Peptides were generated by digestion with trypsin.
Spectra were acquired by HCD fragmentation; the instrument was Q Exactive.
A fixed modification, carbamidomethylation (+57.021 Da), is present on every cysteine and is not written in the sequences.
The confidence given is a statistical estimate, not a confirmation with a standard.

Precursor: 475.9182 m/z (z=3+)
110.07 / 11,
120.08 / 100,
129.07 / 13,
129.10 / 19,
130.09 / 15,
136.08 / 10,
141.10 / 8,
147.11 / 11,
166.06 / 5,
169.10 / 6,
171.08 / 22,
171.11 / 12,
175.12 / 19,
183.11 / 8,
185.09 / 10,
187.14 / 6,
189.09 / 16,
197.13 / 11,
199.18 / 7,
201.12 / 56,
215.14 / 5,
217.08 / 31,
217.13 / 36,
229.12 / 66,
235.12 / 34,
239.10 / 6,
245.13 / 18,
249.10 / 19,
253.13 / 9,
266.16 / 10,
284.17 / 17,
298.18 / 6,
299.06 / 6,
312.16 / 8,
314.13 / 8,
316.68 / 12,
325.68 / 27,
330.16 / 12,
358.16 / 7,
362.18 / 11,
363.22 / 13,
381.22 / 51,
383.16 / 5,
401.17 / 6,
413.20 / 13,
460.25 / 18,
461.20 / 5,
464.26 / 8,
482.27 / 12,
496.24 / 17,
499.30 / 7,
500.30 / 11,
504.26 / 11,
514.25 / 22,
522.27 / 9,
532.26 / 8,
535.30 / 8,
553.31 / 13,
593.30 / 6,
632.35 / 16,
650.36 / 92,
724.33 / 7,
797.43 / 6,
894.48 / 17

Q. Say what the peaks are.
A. {"147.11": "y1 +K", "284.17": "y2 +H", "381.22": "y3 +P", "482.27": "y4 +T", "553.31": "y5 +A", "650.36": "y6 +P", "325.68": "y6 2+", "797.43": "y7 +F", "894.48": "y8 +P", "217.08": "b2 +TD", "330.16": "b3 +I", "532.26": "b5 +TT", "129.10": "y1-H2O", "130.09": "y1-NH3", "266.16": "y2-H2O", "464.26": "y4-H2O", "535.30": "y5-H2O", "632.35": "y6-H2O", "316.68": "y6-H2O 2+", "312.16": "b3-H2O", "413.20": "b4-H2O", "514.25": "b5-H2O", "189.09": "a2", "141.10": "internal-PA-CO", "169.10": "internal-PA", "187.14": "internal-IT-CO", "197.13": "internal-IT-H2O", "201.12": "internal-DI-CO", "215.14": "internal-IT", "217.13": "internal-PF-CO", "229.12": "internal-DI", "235.12": "internal-PH", "245.13": "internal-PF", "504.26": "internal-PATPH", "110.07": "imm. H", "120.08": "imm. F"}

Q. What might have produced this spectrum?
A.
- TDITTPFPATPHK (0.99)